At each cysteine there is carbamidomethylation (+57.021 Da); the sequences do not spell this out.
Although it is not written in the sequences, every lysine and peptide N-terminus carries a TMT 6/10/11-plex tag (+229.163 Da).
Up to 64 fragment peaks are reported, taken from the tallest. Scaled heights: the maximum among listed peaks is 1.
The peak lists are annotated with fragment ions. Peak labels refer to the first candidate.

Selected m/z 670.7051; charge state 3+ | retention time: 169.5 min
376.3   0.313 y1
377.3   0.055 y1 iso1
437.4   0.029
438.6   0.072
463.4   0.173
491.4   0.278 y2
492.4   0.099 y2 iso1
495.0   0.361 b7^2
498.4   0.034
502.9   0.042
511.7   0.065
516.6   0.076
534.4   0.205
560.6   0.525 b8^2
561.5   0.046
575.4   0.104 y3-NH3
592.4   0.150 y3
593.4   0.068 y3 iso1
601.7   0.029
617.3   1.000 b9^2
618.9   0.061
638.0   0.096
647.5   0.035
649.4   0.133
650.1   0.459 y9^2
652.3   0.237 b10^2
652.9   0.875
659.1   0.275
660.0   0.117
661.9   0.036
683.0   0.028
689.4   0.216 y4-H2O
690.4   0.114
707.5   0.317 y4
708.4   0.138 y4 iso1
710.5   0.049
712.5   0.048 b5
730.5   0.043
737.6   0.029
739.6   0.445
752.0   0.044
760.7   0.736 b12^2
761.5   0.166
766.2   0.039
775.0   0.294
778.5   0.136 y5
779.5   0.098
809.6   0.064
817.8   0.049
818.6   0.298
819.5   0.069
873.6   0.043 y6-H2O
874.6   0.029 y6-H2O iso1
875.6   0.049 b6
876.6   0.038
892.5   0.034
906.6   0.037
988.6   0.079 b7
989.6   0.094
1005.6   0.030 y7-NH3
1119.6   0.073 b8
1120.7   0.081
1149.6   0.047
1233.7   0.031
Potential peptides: {"APISNYIMLADTDK": "99%"}
PTMs: only the fixed ones; Elemental formula: C84[13C]8H150N18[15N]2O27S; Theoretical neutral mass: 2009.0909 Da; Precursor mass error: +1.3 ppm; Cleavages seen: 9 of 13; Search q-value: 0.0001; Taxon: Homo sapiens

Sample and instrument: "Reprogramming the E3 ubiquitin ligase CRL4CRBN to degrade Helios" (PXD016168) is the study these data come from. The analysed material came from Homo sapiens. The sample: run type: fraction series; strain: Jurkat; material: cells; health: T-cell acute lymphoblastic leukemia cell line; time: 4 hours; tmt channels: vehicle (DMSO) x3, ALV1 1 µM, ALV2 1 µM; fraction: 11. The protease used was trypsin. Peptides were fragmented with CID and the spectra were recorded on Orbitrap Fusion Lumos. Fragment masses are of low resolution, good to about 0.5 m/z.